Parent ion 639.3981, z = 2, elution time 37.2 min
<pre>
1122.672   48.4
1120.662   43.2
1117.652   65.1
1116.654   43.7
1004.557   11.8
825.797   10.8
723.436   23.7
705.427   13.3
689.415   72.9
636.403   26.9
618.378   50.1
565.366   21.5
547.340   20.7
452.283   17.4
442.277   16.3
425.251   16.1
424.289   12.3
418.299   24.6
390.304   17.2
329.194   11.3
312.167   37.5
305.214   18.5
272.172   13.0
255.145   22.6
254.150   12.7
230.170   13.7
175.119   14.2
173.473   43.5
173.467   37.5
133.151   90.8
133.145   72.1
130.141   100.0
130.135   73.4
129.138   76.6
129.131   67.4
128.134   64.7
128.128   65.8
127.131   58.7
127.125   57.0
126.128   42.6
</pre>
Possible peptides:
- [iTRAQ8plex]-FLASILGPR (0.99)
PTMs: an iTRAQ 8-plex tag on the N-terminus
Chemical formula: C53[13C]7H100N15[15N]O14
Calculated mass: 1276.7810 Da
Matched intensity: 17%
Backbone bonds with an ion: 8 of 8
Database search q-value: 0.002
From protein: Midasin (MDN1, Q12019)
Protein positions: 2066-2074
Species: Saccharomyces cerevisiae
Observed mass: 1276.782 Da
Stretches of unproven order: none
Peaks accounted for:
- y1, 175.119
- y2, 272.172
- y3, 329.194
- y4, 442.277
- b1, 452.283
- b2, 565.366
- b3, 636.403
- b4, 723.436
- y2-NH3, 255.145
- y3-NH3, 312.167
- y4-NH3, 425.251
- b4-H2O, 705.427
- a1, 424.289
- tag ion, 305.214

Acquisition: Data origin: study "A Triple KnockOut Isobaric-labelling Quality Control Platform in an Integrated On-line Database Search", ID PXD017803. Biological source: Saccharomyces cerevisiae. Proteolytic enzyme: trypsin. For these spectra the fragmentation method was HCD.